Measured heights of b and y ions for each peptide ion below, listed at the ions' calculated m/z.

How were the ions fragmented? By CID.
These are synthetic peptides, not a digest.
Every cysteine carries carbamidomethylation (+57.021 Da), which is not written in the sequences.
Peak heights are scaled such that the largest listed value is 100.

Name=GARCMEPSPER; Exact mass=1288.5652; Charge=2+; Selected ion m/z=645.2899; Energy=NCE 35
# ProductMz	RA	Ion
285.167	4	b3
401.214	5	y3
445.198	3	b4
488.246	2	y4
558.234	4	b10²⁺
576.238	6	b5
581.261	8	y9²⁺
585.299	100	y5
616.779	7	y10²⁺
705.281	88	b6
714.342	7	y6
802.333	2	b7
845.382	9	y7
889.365	17	b8
1005.413	12	y8
1115.461	22	b10

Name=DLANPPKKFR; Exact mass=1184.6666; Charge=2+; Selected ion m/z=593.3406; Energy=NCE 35
# ProductMz	RA	Ion
175.119	1	y1
229.118	14	b2
300.155	10	b3
322.187	6	y2
338.219	6	y5²⁺
386.745	40	y6²⁺
414.198	7	b4
443.767	21	y7²⁺
450.282	7	y3
479.285	20	y8²⁺
506.285	1	b9²⁺
511.251	2	b5
535.827	49	y9²⁺
578.377	4	y4
675.430	19	y5
772.483	100	y6
864.494	4	b8
886.526	13	y7
957.563	6	y8
1011.562	3	b9

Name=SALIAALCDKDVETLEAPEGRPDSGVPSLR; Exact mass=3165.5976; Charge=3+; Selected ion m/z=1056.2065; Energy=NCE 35
# ProductMz	RA	Ion
385.245	3	b4
415.722	2	y8²⁺
456.282	4	b5
464.248	2	y9²⁺
472.288	8	y4
527.319	9	b6
571.356	22	y5
628.378	3	y6
635.331	2	y12²⁺
640.403	5	b7
683.857	14	y13²⁺
715.410	91	y7
719.376	63	y14²⁺
783.897	8	y15²⁺
800.433	4	b8
830.437	1	y8
840.439	7	y16²⁺
890.963	27	y17²⁺
915.460	4	b9
927.489	14	y9
949.482	2	b18²⁺
955.484	16	y18²⁺
1005.019	73	y19²⁺
1014.004	2	b19²⁺
1042.514	5	b20²⁺
1043.555	2	b10
1062.532	12	y20²⁺
1083.591	1	y10
1120.565	9	b21²⁺
1126.579	84	y21²⁺
1140.612	8	y11
1158.582	13	b11
1169.091	2	b22²⁺
1184.093	38	y22²⁺
1226.605	66	b23²⁺
1257.651	12	b12
1264.108	86	y23²⁺
1269.655	2	y12
1298.632	2	b25²⁺
1320.650	81	y24²⁺
1348.166	16	b26²⁺
1356.169	89	y25²⁺
1366.707	4	y13
1386.693	5	b13
1391.687	100	y26²⁺
1437.745	6	y14
1440.208	4	b28²⁺
1448.229	18	y27²⁺
1487.741	2	b14
1496.750	1	b29²⁺
1504.771	2	y28²⁺
1540.290	1	y29²⁺
1600.825	2	b15
1729.868	7	b16
1780.919	2	y17
1800.905	3	b17

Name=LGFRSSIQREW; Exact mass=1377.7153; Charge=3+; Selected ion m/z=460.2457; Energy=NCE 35
# ProductMz	RA	Ion
171.113	2	b2
205.097	1	y1
309.653	1	y4²⁺
366.195	2	y5²⁺
381.219	3	b7²⁺
445.248	3	b8²⁺
490.241	6	y3
523.299	2	b9²⁺
531.278	3	y8²⁺
587.820	7	b10²⁺
604.812	21	y9²⁺
618.299	21	y4
633.323	100	y10²⁺
648.346	7	b6
731.383	2	y5
761.430	2	b7

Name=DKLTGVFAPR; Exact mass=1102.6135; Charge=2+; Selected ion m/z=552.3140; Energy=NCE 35
# ProductMz	RA	Ion
175.119	5	y1
244.129	15	b2
272.172	26	y2
343.209	15	y3
357.213	21	b3
416.732	3	b8²⁺
430.753	8	y8²⁺
458.261	18	b4
465.258	3	b9²⁺
490.277	34	y4
494.801	33	y9²⁺
515.282	10	b5
589.346	13	y5
614.351	21	b6
646.367	72	y6
747.415	100	y7
761.419	13	b7
832.456	7	b8
860.499	66	y8

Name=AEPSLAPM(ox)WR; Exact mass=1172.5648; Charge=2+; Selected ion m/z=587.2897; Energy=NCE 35
# ProductMz	RA	Ion
487.250	100	y8²⁺
498.256	4	b5
569.293	10	b6
605.286	11	y4
676.324	8	y5
789.408	1	y6
973.492	3	y8

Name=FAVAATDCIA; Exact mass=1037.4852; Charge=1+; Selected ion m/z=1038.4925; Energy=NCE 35
# ProductMz	RA	Ion
318.181	2	b3
460.255	1	b5
561.303	9	b6
579.244	5	y5
650.281	10	y6
676.330	13	b7
721.319	11	y7
820.387	9	y8
836.361	22	b8
949.445	100	b9

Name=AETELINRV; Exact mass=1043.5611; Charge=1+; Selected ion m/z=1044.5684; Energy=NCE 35
# ProductMz	RA	Ion
388.230	4	y3
431.177	2	b4
501.314	4	y4
544.261	11	b5
614.398	46	y5
657.345	5	b6
743.441	2	y6
771.388	2	b7
844.489	100	y7
927.489	36	b8
973.531	2	y8

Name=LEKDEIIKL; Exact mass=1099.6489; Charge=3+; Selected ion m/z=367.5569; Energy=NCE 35
# ProductMz	RA	Ion
132.102	2	y1
243.134	7	b2
243.632	9	b4²⁺
260.197	8	y2
308.153	4	b5²⁺
373.281	28	y3
421.237	6	b7²⁺
429.768	49	y7²⁺
485.284	76	b8²⁺
494.290	100	y8²⁺
615.298	10	b5
728.383	3	b6
730.435	3	y6
841.467	1	b7

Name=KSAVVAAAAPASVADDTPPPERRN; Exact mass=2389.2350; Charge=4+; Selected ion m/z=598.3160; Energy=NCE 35
# ProductMz	RA	Ion
314.195	3	b7²⁺
349.713	10	b8²⁺
385.232	15	b9²⁺
386.240	2	b4
433.236	1	y7²⁺
433.758	4	b10²⁺
469.277	3	b11²⁺
483.759	3	y8²⁺
485.308	2	b5
512.793	2	b12²⁺
541.273	76	y9²⁺
556.345	3	b6
562.327	4	b13²⁺
564.948	7	y16³⁺
627.382	6	b7
634.305	19	y11²⁺
635.985	2	y19³⁺
671.358	2	y5
683.839	3	y12²⁺
698.420	14	b8
727.355	10	y13²⁺
753.401	3	b23³⁺
754.721	1	y23³⁺
763.396	5	b17²⁺
769.457	18	b9
811.923	100	b18²⁺
846.919	7	y16²⁺
882.437	5	y17²⁺
917.956	1	y18²⁺

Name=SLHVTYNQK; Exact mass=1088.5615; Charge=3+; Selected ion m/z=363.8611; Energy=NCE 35
# ProductMz	RA	Ion
147.113	4	y1
195.111	5	y3²⁺
201.123	16	b2
219.129	3	b4²⁺
269.653	44	b5²⁺
275.171	8	y2
276.642	29	y4²⁺
327.166	14	y5²⁺
338.182	27	b3
351.184	12	b6²⁺
376.701	12	y6²⁺
389.214	100	y3
408.206	10	b7²⁺
437.251	17	b4
445.230	78	y7²⁺
472.235	5	b8²⁺
501.772	37	y8²⁺
538.298	33	b5
552.278	75	y4
653.325	10	y5
701.362	4	b6
752.394	3	y6
815.405	2	b7

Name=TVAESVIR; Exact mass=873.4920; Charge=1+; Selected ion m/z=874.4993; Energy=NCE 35
# ProductMz	RA	Ion
272.160	1	b3
288.203	5	y2
387.271	6	y3
401.203	3	b4
474.303	100	y4
488.235	5	b5
587.304	9	b6
603.346	5	y5
674.383	4	y6
700.388	4	b7
773.452	3	y7

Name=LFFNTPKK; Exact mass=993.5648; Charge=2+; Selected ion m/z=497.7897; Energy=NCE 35
# ProductMz	RA	Ion
147.113	3	y1
237.158	1	y4²⁺
261.160	26	b2
275.208	2	y2
367.713	9	y6²⁺
372.261	9	y3
408.228	4	b3
424.737	2	b7²⁺
441.248	25	y7²⁺
473.308	9	y4
522.271	2	b4
587.351	18	y5
623.319	6	b5
720.372	1	b6
734.420	100	y6
848.466	8	b7
881.488	10	y7

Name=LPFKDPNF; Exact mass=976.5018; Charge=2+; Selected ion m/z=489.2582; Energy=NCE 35
# ProductMz	RA	Ion
166.086	2	y1
211.144	5	b2
358.213	2	b3
377.182	4	y3
384.190	5	y6²⁺
406.719	9	b7²⁺
432.716	100	y7²⁺
601.334	4	b5
620.304	4	y5
767.372	20	y6
812.430	5	b7
864.425	5	y7